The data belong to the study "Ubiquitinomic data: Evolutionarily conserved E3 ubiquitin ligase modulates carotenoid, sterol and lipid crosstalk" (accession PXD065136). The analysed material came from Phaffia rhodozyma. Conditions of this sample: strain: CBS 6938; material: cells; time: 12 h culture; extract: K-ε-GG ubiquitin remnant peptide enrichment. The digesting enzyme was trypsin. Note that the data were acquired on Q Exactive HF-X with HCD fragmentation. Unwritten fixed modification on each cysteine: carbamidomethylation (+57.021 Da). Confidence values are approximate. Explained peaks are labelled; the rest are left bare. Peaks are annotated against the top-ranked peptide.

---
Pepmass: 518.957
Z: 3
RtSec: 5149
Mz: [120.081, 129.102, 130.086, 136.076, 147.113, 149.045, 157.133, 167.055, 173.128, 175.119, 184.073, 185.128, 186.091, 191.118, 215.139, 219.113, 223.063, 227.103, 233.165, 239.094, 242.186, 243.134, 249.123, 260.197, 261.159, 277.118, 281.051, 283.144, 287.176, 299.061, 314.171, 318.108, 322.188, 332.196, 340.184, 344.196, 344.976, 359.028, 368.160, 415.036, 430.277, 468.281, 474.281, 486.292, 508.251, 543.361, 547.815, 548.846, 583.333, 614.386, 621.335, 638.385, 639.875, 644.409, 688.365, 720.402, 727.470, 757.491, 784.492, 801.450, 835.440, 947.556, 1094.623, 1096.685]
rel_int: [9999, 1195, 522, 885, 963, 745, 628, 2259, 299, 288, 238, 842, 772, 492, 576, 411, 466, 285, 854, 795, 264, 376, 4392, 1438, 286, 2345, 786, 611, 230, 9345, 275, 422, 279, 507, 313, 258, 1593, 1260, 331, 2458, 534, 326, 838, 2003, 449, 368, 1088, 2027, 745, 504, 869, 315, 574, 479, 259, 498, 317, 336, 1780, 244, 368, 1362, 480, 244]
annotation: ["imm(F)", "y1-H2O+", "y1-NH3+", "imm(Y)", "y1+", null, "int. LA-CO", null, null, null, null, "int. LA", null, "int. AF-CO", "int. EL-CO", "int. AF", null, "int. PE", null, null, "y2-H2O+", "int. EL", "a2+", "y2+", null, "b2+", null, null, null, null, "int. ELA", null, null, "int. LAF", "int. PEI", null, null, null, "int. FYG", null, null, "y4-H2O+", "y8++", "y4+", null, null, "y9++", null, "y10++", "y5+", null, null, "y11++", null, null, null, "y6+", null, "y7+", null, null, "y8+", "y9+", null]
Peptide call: FELAFYGLKPEIK
Confidence in the match: almost certain, 99%
Modified residues: none
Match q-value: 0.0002
Source protein: Argininosuccinate synthase (A0A0F7SMM1)
Residues: 131-143
Neutral mass: 1553.849 Da
Order not fixed by the main ion series: F1-E2, P10-E11